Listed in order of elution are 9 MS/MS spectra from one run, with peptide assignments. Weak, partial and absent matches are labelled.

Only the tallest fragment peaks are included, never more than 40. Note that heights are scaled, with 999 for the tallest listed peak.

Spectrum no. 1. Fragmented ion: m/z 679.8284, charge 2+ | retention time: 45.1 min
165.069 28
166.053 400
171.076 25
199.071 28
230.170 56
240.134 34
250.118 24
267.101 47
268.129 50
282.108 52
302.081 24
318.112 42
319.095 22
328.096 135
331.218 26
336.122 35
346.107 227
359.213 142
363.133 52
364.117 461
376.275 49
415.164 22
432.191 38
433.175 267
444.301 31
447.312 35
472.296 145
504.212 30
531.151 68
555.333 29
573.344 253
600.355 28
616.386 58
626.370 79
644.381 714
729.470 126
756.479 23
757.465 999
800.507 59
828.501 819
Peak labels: y1 +M[Oxidation] (166.053); y2 +T (267.101); y4 +PS[Phospho] (531.151); b1 +[TMT6plex]-E (359.213); b2 +I (472.296); b3 +T (573.344); b4 +A (644.381); b5 +L (757.465); b6 +A (828.501); y3-H3PO4 (336.122); y4-H3PO4 (433.175); y5-H3PO4 (504.212); b3-H2O (555.333); b4-H2O (626.370); a1 (331.218); a2 (444.301); a4 (616.386); a5 (729.470); a6 (800.507); tag ion (230.170)
Proposed peptide: [TMT6plex]-EITALAPS[Phospho]TM[Oxidation]
Assignment confidence: fairly high
Neutral mass: 1357.642 Da

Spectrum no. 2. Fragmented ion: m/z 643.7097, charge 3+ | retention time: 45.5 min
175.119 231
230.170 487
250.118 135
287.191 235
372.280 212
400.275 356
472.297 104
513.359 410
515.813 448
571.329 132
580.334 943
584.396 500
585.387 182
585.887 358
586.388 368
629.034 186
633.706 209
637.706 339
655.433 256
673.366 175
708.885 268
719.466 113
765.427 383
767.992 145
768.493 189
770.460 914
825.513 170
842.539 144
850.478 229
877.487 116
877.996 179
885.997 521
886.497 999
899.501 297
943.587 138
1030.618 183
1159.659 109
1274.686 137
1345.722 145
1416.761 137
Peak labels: y1 +R (175.119); y6 (842.539); y7 +T (943.587); y7 2+ (472.297); y8 +S (1030.618); y8 2+ (515.813); y9 +E (1159.659); y9 2+ (580.334); y10 +D (1274.686); y11 +A (1345.722); y11 2+ (673.366); y12 +A (1416.761); y12 2+ (708.885); y13 2+ +L (765.427); b1 +[TMT6plex]-G (287.191); b2 +I (400.275); b3 +L (513.359); b4 +A (584.396); b5 +A (655.433); b6 +D (770.460); b7 +E (899.501); y3-NH3 (586.388); y5-NH3 (768.493); y6-NH3 (825.513); y9-H2O 2+ (571.329); a2 (372.280); parent-H2O 3+ (637.706); tag ion (230.170)
Proposed peptide: [TMT6plex]-GILAADESTGS[Dehydrated]IAK[TMT6plex]R
Assignment confidence: fairly high
Neutral mass: 1928.107 Da

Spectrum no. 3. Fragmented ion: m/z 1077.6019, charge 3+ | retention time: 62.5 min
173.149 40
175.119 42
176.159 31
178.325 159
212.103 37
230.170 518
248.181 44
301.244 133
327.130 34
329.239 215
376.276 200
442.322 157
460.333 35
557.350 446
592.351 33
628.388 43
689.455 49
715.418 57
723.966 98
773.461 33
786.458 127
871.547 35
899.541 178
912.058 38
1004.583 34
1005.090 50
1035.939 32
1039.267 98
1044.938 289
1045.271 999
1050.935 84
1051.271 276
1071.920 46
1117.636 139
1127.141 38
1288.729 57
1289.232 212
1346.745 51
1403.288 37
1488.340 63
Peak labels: y1 +K[TMT6plex] (376.276); y3 +SE (592.351); y6 2+ +K[TMT6plex]K[TMT6plex]A (689.455); b1 +[TMT6plex]-V (329.239); b2 +L (442.322); b3 +N[Deamidated] (557.350); b4 +A (628.388); b5 +S (715.418); b6 +A (786.458); b7 +I (899.541); y7-H3PO4 2+ (723.966); a1 (301.244); a7 (871.547); tag ion (230.170)
Proposed peptide: [TMT6plex]-VLN[Deamidated]ASAIPEGQFIDS[Phospho]K[TMT6plex]K[TMT6plex]ASEK[TMT6plex] at M+1
Assignment confidence: fairly high
Neutral mass: 3229.784 Da (M+1 peak)

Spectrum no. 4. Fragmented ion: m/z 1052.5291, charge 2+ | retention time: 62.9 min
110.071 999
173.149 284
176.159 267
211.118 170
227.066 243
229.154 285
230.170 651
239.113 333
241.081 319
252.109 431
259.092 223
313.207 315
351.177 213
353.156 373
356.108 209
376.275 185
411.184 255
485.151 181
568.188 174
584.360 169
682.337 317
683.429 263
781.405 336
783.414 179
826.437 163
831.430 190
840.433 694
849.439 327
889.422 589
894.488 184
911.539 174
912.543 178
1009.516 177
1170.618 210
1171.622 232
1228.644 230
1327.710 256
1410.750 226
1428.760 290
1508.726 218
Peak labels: y2 +PI (229.154); b1 +[TMT6plex]-T[Phospho] (411.184); b4 +TGI (682.337); b5 +V (781.405); b6 +L (894.488); b7 +D (1009.516); b4-H3PO4 (584.360); b5-H3PO4 (683.429); b7-H3PO4 (911.539); b10-H3PO4 (1170.618); HNV internal (351.177); THN internal (353.156); imm(H) (110.071); tag ion (230.170); b7-H3PO4 iso1 (912.543); b10-H3PO4 iso1 (1171.622)
Proposed peptide: [TMT6plex]-T[Phospho]TGIVLDSGDGVTHNVPI
Assignment confidence: fairly high
Neutral mass: 2103.044 Da

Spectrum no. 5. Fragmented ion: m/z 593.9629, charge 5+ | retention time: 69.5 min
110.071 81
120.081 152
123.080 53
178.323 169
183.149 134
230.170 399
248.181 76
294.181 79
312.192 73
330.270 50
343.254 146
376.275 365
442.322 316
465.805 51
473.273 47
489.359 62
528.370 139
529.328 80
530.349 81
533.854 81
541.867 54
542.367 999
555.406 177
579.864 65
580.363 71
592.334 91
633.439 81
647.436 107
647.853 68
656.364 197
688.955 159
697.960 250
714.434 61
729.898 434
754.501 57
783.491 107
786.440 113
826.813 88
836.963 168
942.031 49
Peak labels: y1 +K[TMT6plex] (376.275); y2 +I (489.359); y5 +PT[Dehydrated]N (783.491); y8 2+ +ERD (592.334); y9 2+ +Q (656.364); y10 2+ +F (729.898); y11 2+ +I (786.440); y12 2+ +T (836.963); y14 2+ +PI (942.031); b1 +[TMT6plex]-L (343.254); b2 +V (442.322); b3 +I (555.406); b6 2+ +NGK[TMT6plex] (542.367); b8 2+ +PI (647.436); b9 2+ +T (697.960); b10 2+ +I (754.501); y9-NH3 2+ (647.853); b6-NH3 2+ (533.854); b9-H2O 2+ (688.955); PIT-H2O internal (294.181); PIT internal (312.192); NGK[TMT6plex] internal (529.328); imm(F) (120.081); tag ion (230.170)
Proposed peptide: [TMT6plex]-LVINGK[TMT6plex]PITIFQERDPT[Dehydrated]NIK[TMT6plex]
Assignment confidence: medium
Other possibilities: [TMT6plex]-LVINGK[TMT6plex]PITIFQERD[Dehydrated]PTNIK[TMT6plex] - very low; [TMT6plex]-LVINGK[TMT6plex]PITIFQE[Dehydrated]RDPTNIK[TMT6plex] - very low
Neutral mass: 2964.778 Da

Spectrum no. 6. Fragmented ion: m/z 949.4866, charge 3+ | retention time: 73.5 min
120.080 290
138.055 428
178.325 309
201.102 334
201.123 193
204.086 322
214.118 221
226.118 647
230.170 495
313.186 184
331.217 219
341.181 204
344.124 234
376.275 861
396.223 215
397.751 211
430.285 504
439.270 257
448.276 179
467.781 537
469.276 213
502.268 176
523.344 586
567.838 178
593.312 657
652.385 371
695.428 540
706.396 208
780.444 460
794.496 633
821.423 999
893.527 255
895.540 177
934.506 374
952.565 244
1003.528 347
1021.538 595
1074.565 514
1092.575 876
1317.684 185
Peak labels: b1 +[TMT6plex]-T (331.217); b2 +V (430.285); b5 +PPA (695.428); b6 +V (794.496); b7 +T (895.540); b8 +G (952.565); imm(F) (120.080); tag ion (230.170)
Proposed peptide: [TMT6plex]-TVPPAVTGVTFLSGGQSEEEASINLN
Assignment confidence: low
Neutral mass: 2845.438 Da

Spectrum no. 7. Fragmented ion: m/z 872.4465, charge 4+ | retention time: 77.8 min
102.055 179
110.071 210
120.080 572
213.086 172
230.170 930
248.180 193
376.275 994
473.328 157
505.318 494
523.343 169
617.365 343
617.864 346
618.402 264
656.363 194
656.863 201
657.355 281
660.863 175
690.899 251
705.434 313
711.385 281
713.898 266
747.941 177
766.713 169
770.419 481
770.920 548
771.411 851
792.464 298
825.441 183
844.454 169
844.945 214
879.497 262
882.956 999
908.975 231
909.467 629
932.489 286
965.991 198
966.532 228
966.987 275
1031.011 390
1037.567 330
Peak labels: y1 +K[TMT6plex] (376.275); y2 +E (505.318); y3 +L (618.402); y4 +S (705.434); y5 +S (792.464); y6 +S (879.497); y7 +S (966.532); y8 +A (1037.567); b7 2+ (656.363); b9 2+ +LD (770.419); imm(E) (102.055); imm(F) (120.080); tag ion (230.170); b7 2+ iso1 (656.863); b9 2+ iso1 (770.920)
Proposed peptide: [TMT6plex]-EK[TMT6plex]LC[Methylthio]YVALDFEQEMATAASSSSLEK[TMT6plex] at M+3
Assignment confidence: medium
Other possibilities: [TMT6plex]-EK[TMT6plex]LC[Methylthio]YVALDFENEM[Oxidation]ATAASSSSLEK[TMT6plex] at M+1 - very low
Neutral mass: 3485.757 Da (M+3 peak)

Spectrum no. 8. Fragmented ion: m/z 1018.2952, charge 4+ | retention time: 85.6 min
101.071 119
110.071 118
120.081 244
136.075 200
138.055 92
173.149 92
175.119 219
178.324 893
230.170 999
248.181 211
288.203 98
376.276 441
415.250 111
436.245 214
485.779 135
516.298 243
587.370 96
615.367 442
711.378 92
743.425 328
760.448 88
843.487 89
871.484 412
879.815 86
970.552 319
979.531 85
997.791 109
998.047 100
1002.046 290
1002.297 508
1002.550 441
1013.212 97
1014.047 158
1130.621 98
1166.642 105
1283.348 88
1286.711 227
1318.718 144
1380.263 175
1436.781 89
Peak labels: y1 +R (175.119); y18 2+ (1318.718); y21 3+ +NSV (979.531); b2 +[TMT6plex]-GQ (415.250); b3 +T (516.298); b4 +V (615.367); b5 +Q (743.425); b6 +Q (871.484); b7 +V (970.552); y18-CH4SO 2+ (1286.711); a4 (587.370); a6 (843.487); parent-CH4SO 4+ (1002.046); imm(Q) (101.071); imm(F) (120.081); imm(Y) (136.075); tag ion (230.170); parent-CH4SO 4+ iso1 (1002.297); parent-CH4SO 4+ iso2 (1002.550)
Proposed peptide: [TMT6plex]-GQTVQQVYNSVGALAK[TMT6plex]SMYEK[TMT6plex]MFLWM[Oxidation]VTR at M+1
Assignment confidence: low
Other possibilities: [TMT6plex]-GQTVQQVYNSVGALAK[TMT6plex]SMYEK[TMT6plex]M[Oxidation]FLWMVTR at M+1 - very low; [TMT6plex]-GQTVQQVYNSVGALAK[TMT6plex]SM[Oxidation]YEK[TMT6plex]MFLWMVTR at M+1 - very low; [TMT6plex]-GQTVQQVYNSVGALAK[TMT6plex]SMYEK[TMT6plex]MFLW[Oxidation]MVTR at M+1 - very low
Organism: Mus musculus; Neutral mass: 4069.152 Da (M+1 peak)

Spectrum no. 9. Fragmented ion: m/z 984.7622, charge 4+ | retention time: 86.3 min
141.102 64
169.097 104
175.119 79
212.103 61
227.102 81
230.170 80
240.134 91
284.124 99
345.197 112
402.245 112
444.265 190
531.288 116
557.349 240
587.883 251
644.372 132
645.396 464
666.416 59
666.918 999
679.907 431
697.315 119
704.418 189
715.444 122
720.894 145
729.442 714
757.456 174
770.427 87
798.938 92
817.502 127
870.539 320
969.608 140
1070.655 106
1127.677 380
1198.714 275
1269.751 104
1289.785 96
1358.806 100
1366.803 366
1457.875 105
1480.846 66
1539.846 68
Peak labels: y1 +R (175.119); y3 +NL (402.245); y4 +E (531.288); y5 +L (644.372); y6 +L (757.456); y7 +I (870.539); y8 +V (969.608); y9 +T (1070.655); y10 +G (1127.677); y11 +A (1198.714); y12 +A (1269.751); y13 +P (1366.803); y14 +N (1480.846); b1 +[TMT6plex]-D (345.197); b2 +V (444.265); b3 +L (557.349); b4 +F (704.418); b5 +L (817.502); b6 2+ +K[TMT6plex] (587.883); b7 +D (1289.785); b7 2+ (645.396); b8 2+ +C[Trioxidation] (720.894); b9 +V (1539.846); b9 2+ (770.427); b10 2+ +G (798.938); PA-CO internal (141.102); PA internal (169.097); NP internal (212.103); PE internal (227.102); PAA internal (240.134); GPE internal (284.124); tag ion (230.170)
Proposed peptide: [TMT6plex]-DVLFLK[TMT6plex]DC[Trioxidation]VGPEVENAC[Methylthio]ANPAAGTVILLENLR
Assignment confidence: fairly high
Organism: Mus musculus; Neutral mass: 3935.020 Da

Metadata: Sample source (organism): Mus musculus. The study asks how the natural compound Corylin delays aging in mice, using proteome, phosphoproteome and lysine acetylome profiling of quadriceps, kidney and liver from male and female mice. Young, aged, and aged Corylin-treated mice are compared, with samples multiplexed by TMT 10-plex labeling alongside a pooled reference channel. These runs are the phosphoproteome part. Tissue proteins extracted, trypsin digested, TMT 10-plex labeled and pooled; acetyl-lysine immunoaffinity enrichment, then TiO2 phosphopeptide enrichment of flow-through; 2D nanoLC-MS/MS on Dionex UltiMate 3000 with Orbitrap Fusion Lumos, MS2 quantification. Recorded for this sample: strain: C57BL/6J; material: quadriceps muscle; extract: TiO2 phosphopeptide enrichment (acetyl-lysine flow-through); sex: female; mixed groups: young, aged, aged + Corylin, pooled reference. Protein digestion was performed with trypsin. What were the spectra measured on? Orbitrap Fusion Lumos.